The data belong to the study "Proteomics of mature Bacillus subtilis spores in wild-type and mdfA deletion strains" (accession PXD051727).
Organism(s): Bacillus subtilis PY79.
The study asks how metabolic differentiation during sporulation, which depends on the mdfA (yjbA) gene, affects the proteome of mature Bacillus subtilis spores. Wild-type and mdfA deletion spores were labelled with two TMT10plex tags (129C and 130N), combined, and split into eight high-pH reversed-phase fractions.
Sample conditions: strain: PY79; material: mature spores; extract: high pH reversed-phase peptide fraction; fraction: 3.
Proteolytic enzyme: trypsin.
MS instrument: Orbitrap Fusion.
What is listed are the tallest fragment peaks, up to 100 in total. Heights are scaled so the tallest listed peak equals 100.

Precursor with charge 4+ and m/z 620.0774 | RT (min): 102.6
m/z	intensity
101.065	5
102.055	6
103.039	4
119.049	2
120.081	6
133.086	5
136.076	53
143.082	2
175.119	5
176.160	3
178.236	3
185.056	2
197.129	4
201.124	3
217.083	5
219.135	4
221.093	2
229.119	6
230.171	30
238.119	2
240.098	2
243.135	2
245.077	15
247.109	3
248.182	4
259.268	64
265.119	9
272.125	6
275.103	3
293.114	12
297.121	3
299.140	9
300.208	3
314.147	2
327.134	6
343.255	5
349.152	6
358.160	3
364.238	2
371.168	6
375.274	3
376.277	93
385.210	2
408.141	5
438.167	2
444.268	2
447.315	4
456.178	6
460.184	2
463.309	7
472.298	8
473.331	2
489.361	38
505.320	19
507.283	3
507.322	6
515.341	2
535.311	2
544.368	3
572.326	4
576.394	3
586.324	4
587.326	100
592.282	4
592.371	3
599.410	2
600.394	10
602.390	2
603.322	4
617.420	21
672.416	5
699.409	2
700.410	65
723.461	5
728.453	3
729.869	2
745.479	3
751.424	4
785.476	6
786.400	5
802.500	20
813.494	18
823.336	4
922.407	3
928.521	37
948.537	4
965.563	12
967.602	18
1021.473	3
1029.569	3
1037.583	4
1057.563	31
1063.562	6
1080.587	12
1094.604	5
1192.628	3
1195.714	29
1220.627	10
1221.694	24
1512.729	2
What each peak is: 102.055 (immonium E), 136.076 (immonium Y), 201.124 (internal-DI-CO), 217.083 (internal-ED-CO), 221.093 (internal-YG), 229.119 (internal-DI), 230.171 (whole tag), 245.077 (internal-ED), 265.119 (internal-EY-CO), 275.103 (internal-EY-H2O), 293.114 (internal-EY), 299.140 (internal-YY-CO), 314.147 (internal-GQQ), 327.134 (internal-YY), 343.255 (b1), 349.152 (internal-YGQ), 358.160 (internal-EDI), 376.277 (y1), 408.141 (internal-DEY), 438.167 (internal-EYY-H2O), 456.178 (internal-EYY), 472.298 (b2), 489.361 (y2), 587.326 (b3), 599.410 (y3-H2O), 600.394 (y3-NH3), 617.420 (y3), 672.416 (a4), 700.410 (b4), 728.453 (y4-NH3), 745.479 (y4), 785.476 (y5-NH3), 802.500 (y5), 813.494 (b5), 928.521 (b6), 948.537 (y6-NH3), 965.563 (y6), 1029.569 (a7), 1057.563 (b7), 1094.604 (y7), 1192.628 (a8), 1220.627 (b8), 1512.729 (b10)
Peptide call: [TMT6plex]-LEDILDEYYEYGQQIK[TMT6plex]
Probability correct: 0.99
PTMs: a TMT 6/10/11-plex tag on the N-terminus and a TMT 6/10/11-plex tag on K16 | Precursor mass error: +1.0 ppm | Intensity explained: 67% | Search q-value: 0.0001 | From protein: Adenylosuccinate synthetase (purA, P29726) | Position in protein: 182-197 | Taxon: Bacillus subtilis | Precursor neutral mass: 2476.280 Da